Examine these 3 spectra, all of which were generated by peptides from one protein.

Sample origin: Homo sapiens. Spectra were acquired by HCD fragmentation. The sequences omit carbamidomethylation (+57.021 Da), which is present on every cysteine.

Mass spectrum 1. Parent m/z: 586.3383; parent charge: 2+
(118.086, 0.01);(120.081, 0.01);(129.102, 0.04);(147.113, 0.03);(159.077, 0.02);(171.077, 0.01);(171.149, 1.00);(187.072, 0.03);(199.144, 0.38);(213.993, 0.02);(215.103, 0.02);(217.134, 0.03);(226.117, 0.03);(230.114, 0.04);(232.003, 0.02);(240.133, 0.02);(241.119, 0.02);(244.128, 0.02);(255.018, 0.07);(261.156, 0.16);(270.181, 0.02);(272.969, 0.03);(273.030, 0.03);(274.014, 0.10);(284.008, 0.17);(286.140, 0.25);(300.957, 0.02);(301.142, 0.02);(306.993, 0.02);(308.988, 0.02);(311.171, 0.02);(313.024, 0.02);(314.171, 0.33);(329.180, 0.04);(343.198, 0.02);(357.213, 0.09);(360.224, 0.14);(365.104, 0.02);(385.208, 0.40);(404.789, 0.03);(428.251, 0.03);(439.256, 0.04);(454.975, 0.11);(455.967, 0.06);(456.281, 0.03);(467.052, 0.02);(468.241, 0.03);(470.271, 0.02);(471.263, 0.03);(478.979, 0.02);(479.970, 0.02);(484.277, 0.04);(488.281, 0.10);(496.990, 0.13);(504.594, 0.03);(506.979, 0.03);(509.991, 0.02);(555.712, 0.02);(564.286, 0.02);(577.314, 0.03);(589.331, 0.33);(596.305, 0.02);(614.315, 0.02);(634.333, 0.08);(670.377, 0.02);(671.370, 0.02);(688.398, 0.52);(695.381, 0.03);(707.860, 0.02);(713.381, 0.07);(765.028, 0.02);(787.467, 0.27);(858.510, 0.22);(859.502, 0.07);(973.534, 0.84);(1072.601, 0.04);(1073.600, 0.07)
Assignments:
mz,ion
129.10,y1-H2O
147.11,y1
159.08,int(DA-CO)
171.15,a2
187.07,int(DA)
199.14,b2
215.10,int(VD)
230.11,int(TQ)
244.13,y2-NH3
261.16,y2
270.18,int(AVV)
286.14,int(VDA)
311.17,int(VTQ-H2O)
314.17,b3
329.18,int(VTQ)
343.20,y3-NH3
357.21,a4
360.22,y3
385.21,b4
428.25,int(VVTQ)
456.28,a5
470.27,y4-H2O
484.28,b5
488.28,y4
589.33,y5
671.37,y6-NH3
688.40,y6
787.47,y7
858.51,y8
973.53,y9
1072.60,y10
Proposed peptides:
1. VVDAVVTQVNK, 99%

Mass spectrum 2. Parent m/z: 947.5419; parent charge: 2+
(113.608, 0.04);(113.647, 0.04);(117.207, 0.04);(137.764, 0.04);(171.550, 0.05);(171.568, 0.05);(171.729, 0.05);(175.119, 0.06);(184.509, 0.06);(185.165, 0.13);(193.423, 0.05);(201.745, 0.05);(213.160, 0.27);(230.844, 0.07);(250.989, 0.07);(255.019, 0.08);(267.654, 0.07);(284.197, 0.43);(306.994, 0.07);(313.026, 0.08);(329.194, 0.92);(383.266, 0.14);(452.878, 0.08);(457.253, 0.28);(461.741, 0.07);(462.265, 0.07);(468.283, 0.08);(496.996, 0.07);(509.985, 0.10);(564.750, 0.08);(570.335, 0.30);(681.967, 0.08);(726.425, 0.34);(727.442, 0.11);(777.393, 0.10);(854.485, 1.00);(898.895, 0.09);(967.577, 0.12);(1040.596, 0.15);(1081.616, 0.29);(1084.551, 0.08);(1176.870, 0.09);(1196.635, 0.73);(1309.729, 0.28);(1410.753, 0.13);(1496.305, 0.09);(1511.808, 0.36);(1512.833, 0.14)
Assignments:
mz,ion
175.12,y1
185.17,a2
213.16,b2
284.20,b3
329.19,y3
383.27,b4
457.25,y4
570.34,y5
726.43,y7
854.49,y9
967.58,y10
1040.60,b10
1081.62,y11
1196.64,y12
1309.73,y13
1410.75,y14
1511.81,y15
Proposed peptides:
1. VIAVTTIDNIGAGVIQPGR, 99%

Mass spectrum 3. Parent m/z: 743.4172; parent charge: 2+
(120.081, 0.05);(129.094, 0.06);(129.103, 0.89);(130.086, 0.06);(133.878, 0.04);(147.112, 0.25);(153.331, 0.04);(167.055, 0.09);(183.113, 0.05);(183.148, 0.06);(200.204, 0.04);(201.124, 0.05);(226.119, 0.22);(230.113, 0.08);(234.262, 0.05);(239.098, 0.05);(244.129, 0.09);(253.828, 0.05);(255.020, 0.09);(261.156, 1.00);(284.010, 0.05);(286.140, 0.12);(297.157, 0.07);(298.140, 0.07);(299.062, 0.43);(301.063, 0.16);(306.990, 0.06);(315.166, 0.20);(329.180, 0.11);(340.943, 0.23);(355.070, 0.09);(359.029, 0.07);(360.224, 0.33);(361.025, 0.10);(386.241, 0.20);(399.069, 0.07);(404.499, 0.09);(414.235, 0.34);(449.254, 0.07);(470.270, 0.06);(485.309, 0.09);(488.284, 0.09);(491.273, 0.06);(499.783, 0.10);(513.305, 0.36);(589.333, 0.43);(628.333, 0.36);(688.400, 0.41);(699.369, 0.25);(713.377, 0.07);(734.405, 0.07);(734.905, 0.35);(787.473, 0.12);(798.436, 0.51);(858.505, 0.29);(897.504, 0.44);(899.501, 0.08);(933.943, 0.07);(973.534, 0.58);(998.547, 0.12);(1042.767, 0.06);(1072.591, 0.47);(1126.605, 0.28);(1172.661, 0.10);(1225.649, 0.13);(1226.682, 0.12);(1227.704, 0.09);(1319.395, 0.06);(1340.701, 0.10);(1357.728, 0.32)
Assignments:
mz,ion
129.10,y1-H2O
130.09,y1-NH3
147.11,y1
183.11,int(VT-H2O)
201.12,int(VT)
230.11,int(TQ)
244.13,y2-NH3
261.16,y2
286.14,int(GEV)
297.16,b3-H2O
298.14,b3-NH3
315.17,b3
329.18,int(VTQ)
360.22,y3
386.24,a4
414.24,b4
449.25,b9^2
470.27,y4-H2O
485.31,a5
488.28,y4
491.27,b10-NH3^2
499.78,b10^2
513.31,b5
589.33,y5
628.33,b6
688.40,y6
699.37,b7
734.41,precursor-H2O^2
734.91,precursor-NH3^2
787.47,y7
798.44,b8
858.51,y8
897.50,b9
973.53,y9
998.55,b10
1072.59,y10
1126.61,b11
1340.70,y13-NH3
1357.73,y13
Proposed peptides:
1. KGEVVDAVVTQVNK, 99%

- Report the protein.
  DNA-directed RNA polymerase II subunit RPB7 (POLR2G, P62487).

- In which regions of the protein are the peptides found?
  VIAVTTIDNIGAGVIQPGR (45-63), KGEVVDAVVTQVNK (81-94), VVDAVVTQVNK (84-94).

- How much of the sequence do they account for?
  33 of 172 residues (19%).